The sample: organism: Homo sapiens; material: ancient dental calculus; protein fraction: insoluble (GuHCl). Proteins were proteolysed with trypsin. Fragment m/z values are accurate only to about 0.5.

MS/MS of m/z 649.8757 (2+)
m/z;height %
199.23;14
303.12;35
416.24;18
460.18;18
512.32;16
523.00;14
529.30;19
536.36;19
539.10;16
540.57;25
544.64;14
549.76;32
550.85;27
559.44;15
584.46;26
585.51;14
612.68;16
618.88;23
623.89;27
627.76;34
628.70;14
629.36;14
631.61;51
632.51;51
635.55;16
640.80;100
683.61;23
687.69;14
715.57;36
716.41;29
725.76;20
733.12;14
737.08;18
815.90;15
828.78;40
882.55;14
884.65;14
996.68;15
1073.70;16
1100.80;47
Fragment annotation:
- 199.23: b(2)
- 303.12: y(3)
- 416.24: y(4)
- 529.30: y(5)
- 584.46: b(6)
- 640.80: parent-H2O^2
- 715.57: y(7)
- 828.78: y(8)
- 996.68: b(10)
- 1100.80: y(11)
Putative peptide: VVASNIADLIAGR 99%
Modified residues: none; Chemical formula: C56H99N17O18; Bond coverage: 6 of 12; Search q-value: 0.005; Observed mass: 1297.737 Da